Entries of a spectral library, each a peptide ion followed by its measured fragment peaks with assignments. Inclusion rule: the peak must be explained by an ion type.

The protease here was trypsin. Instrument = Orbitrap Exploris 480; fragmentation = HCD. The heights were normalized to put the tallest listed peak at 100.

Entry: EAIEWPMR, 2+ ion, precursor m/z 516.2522
- [158.093,10] y1-NH3
- [159.092,39] Imm-W
- [173.092,36] a2
- [175.119,100] y1
- [183.077,15] b2-H2O
- [201.087,38] b2
- [215.139,29] IE-CO internal
- [243.134,36] IE internal
- [289.133,8] y2-NH3
- [296.161,10] b3-H2O
- [306.161,10] y2
- [386.185,22] y3-NH3
- [403.212,85] y3
- [572.267,8] y4-NH3
- [589.291,85] y4
- [700.321,13] y5-H2O
- [718.334,82] y5
- [831.418,28] y6
Confidence: very strong, 99%

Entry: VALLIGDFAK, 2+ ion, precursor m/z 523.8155
- [120.081,24] Imm-F
- [129.102,17] y1-H2O
- [130.086,9] y1-NH3
- [143.118,58] a2
- [147.113,21] y1
- [157.134,8] AL-CO internal
- [171.113,100] b2
- [185.129,10] AL internal
- [199.180,38] LL-CO internal
- [200.139,5] y2-H2O
- [201.123,3] y2-NH3
- [218.151,19] y2
- [227.175,19] LL internal
- [284.197,49] b3
- [286.140,15] IGD internal
- [298.213,9] ALL internal
- [320.124,12] GDF internal
- [365.219,28] y3
- [369.287,6] a4
- [397.283,6] b4
- [399.224,5] LIGD internal
- [433.208,7] IGDF internal
- [480.246,12] y4
- [537.266,58] y5
- [650.351,99] y6
- [745.422,6] y7-H2O
- [763.436,64] y7
- [876.520,40] y8
- [947.557,23] y9
Confidence: very strong, 99%

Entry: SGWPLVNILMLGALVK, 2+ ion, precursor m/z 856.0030
- [129.102,6] y1-H2O
- [130.085,4] y1-NH3
- [147.113,8] y1
- [159.092,100] Imm-W
- [183.149,36] PL-CO internal
- [211.144,44] PL internal
- [228.134,3] NI internal
- [228.170,3] y2-H2O
- [244.108,6] GW internal
- [246.182,7] y2
- [310.212,16] PLV internal
- [327.203,4] LVN internal
- [331.140,14] b3
- [341.219,7] NIL internal
- [359.265,4] y3
- [400.199,3] a4
- [424.255,16] PLVN internal
- [428.194,8] b4
- [430.303,5] y4
- [472.259,3] NILM internal
- [487.324,15] y5
- [513.282,5] a5
- [537.339,13] PLVNI internal
- [541.277,5] b5
- [600.412,11] y6
- [612.354,6] a6
- [640.346,4] b6
- [650.425,5] PLVNIL internal
- [690.936,19] y13 2+
- [731.449,21] y7
- [783.978,3] y14 2+
- [844.532,36] y8
- [957.620,13] y9
- [1071.659,46] y10
- [1170.728,34] y11
- [1283.805,13] y12
- [1380.866,32] y13
Confidence: very strong, 99%

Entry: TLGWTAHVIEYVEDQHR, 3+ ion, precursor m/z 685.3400
- [136.076,26] Imm-Y
- [159.092,12] Imm-W
- [175.120,9] y1
- [187.144,100] a2
- [215.139,22] b2
- [440.234,16] y3
- [555.260,9] y4
- [767.369,10] b7
- [783.375,12] y6
- [920.452,12] y15 2+
- [946.443,12] y7
- [1075.481,18] y8
- [1188.562,35] y9
- [1287.637,17] y10
Confidence: very strong, 99%

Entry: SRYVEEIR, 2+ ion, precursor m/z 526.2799
- [136.076,39] Imm-Y
- [158.092,23] y1-NH3
- [175.119,86] y1
- [227.114,32] b2-NH3
- [288.203,100] y2
- [390.175,9] b3-NH3
- [417.245,9] y3
- [474.250,10] y7-NH3 2+
- [517.283,26] parent-H2O 2+
- [517.773,25] parent-NH3 2+
- [546.286,24] y4
- [635.318,25] b5
- [645.350,22] y5
- [736.362,35] a6
- [764.357,85] b6
- [791.390,58] y6-NH3
- [808.425,53] y6
- [877.453,40] b7
Confidence: very strong, 99%